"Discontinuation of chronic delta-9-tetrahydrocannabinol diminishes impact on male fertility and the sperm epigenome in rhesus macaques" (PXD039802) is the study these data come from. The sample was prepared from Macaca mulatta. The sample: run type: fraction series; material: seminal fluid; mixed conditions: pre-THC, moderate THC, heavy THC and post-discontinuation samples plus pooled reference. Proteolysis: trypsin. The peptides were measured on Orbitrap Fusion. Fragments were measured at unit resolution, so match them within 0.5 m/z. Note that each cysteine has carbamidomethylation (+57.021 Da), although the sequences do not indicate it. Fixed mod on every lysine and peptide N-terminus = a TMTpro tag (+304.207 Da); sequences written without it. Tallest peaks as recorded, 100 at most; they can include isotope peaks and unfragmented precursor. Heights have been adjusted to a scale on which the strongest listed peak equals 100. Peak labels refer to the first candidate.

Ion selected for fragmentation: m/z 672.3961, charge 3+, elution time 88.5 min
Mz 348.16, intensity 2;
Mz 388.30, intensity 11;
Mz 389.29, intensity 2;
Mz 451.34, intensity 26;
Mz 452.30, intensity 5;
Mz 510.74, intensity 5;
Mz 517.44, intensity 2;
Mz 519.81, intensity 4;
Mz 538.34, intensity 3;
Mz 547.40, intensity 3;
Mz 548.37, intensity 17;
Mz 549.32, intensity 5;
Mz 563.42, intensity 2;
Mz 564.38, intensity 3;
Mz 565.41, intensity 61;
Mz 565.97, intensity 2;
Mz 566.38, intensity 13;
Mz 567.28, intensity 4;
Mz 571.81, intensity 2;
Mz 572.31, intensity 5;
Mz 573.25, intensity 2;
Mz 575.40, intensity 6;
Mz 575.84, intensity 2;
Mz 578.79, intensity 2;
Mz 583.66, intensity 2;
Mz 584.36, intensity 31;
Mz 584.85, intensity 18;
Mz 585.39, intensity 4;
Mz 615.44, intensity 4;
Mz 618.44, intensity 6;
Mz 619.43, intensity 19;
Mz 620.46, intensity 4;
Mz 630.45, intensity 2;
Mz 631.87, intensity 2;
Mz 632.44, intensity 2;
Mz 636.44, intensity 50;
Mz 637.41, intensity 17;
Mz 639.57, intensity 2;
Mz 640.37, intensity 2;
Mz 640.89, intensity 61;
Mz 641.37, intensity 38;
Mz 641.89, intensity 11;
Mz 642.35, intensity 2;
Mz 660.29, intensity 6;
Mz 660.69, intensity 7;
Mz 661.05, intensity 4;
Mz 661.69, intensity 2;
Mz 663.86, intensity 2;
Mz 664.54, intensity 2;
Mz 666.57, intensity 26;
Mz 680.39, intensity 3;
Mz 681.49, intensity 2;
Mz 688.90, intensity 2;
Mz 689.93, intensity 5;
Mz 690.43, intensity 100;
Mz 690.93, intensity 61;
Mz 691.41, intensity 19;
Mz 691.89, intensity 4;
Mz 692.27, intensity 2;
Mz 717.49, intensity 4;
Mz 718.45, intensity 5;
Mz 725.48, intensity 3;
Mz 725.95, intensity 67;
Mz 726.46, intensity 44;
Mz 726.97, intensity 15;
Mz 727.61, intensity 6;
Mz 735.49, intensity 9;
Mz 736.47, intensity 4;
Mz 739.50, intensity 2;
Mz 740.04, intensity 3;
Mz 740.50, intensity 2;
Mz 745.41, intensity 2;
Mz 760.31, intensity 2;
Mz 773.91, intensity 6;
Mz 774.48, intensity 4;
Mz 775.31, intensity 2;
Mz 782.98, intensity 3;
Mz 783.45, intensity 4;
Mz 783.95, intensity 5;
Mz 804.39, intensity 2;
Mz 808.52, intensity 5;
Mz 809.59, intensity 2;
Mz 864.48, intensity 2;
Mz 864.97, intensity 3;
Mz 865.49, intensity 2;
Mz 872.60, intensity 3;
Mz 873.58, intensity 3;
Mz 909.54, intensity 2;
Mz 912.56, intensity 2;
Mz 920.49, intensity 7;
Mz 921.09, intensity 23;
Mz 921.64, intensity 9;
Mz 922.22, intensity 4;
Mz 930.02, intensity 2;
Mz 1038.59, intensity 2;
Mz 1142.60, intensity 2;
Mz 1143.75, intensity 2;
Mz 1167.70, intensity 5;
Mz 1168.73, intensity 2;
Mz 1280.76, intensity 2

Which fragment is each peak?
451.34 → y1
452.30 → y1 isotope
547.40 → y2-H2O
548.37 → y2-NH3
565.41 → y2
584.36 → b7^2
618.44 → y3-H2O
619.43 → y3-NH3
620.46 → y3-NH3 isotope
636.44 → y3
637.41 → y3 isotope
640.89 → b8^2
666.57 → p-H2O^3
680.39 → b3
690.43 → b9^2
725.95 → b10^2
735.49 → y4
736.47 → y4 isotope
808.52 → b4
809.59 → b4 isotope
1038.59 → b6
1167.70 → b7
1168.73 → b7 isotope
1280.76 → b8

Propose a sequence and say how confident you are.
1) YVLQTEELVANK, 99%

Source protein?
Semenogelin-2 (SEMG2, Q95196), residues 194 to 205 (shared; other genes: 1).